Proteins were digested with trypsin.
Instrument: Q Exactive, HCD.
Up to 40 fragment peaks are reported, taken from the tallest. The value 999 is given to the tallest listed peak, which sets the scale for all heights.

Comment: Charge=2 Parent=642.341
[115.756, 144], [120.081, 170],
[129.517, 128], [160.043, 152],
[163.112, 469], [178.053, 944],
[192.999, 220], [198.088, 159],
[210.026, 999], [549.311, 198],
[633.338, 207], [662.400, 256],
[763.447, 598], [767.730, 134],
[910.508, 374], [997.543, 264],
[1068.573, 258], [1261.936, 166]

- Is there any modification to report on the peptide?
  No reportable modification.

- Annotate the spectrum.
  549.311 (y4), 662.400 (y5), 763.447 (y6), 910.508 (y7), 997.543 (y8), 1068.573 (y9), 198.088 (b2-H2O), 633.338 (prec-H2O++), 120.081 (Imm-F)

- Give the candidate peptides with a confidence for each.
  QSASFTLNLFR (high)

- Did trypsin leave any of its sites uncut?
  None present.

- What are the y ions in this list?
  y4, y5, y6, y7, y8 and y9.

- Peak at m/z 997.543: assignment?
  Peak m/z 997.543 -> y8: the last 8 residues (SFTLNLFR), charge 1+.